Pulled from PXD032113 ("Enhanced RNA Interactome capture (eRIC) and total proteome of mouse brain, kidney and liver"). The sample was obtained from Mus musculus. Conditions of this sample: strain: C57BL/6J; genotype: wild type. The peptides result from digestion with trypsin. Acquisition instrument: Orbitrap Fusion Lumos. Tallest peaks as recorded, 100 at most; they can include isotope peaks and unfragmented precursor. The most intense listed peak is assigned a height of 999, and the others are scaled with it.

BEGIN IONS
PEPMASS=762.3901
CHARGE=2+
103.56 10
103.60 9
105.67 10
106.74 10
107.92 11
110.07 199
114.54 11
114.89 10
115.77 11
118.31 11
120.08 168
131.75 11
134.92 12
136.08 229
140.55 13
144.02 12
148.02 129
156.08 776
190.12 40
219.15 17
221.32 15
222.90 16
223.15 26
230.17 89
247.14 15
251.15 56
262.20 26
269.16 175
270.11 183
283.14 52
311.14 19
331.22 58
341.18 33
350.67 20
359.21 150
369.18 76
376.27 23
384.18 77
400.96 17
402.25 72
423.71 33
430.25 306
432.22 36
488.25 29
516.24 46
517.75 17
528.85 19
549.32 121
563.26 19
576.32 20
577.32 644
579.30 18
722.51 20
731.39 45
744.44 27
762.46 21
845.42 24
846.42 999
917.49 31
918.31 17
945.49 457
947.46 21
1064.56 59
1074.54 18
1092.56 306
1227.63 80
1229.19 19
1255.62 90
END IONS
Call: [+229.1629]-EAFPGDVFYLH
Confidence: 0.99
Alternative assignments: none
Mods: a TMT 6/10/11-plex tag on the N-terminus | Chemical formula: C71[13C]4H103N14[15N]O19 | Calculated mass: 1522.7659 Da | Share of listed intensity explained: 87% | Bonds covered: 9 of 10 | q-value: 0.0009 | Protein: ATP synthase subunit alpha (Q3U452) | Position in protein: 295-305 | Species: Mus musculus | Peptide ends: one end was not made by the enzyme | Residues whose order the peaks leave open: P4-G5
Interpreted peaks: 110.07 [immonium H], 120.08 [immonium F], 136.08 [immonium Y], 156.08 [y1], 219.15 [internal VF-CO], 230.17 [whole tag], 247.14 [internal VF], 251.15 [y2-H2O], 269.16 [y2], 270.11 [internal PGD], 283.14 [internal FY-CO], 311.14 [internal FY], 331.22 [a1], 359.21 [b1], 369.18 [internal PGDV], 402.25 [a2], 430.25 [b2], 432.22 [y3], 516.24 [internal PGDVF], 549.32 [a3], 577.32 [b3], 579.30 [y4], 731.39 [b5], 846.42 [b6], 917.49 [a7], 945.49 [b7], 947.46 [y8], 1064.56 [a8], 1074.54 [b8-H2O], 1092.56 [b8], 1227.63 [a9], 1255.62 [b9]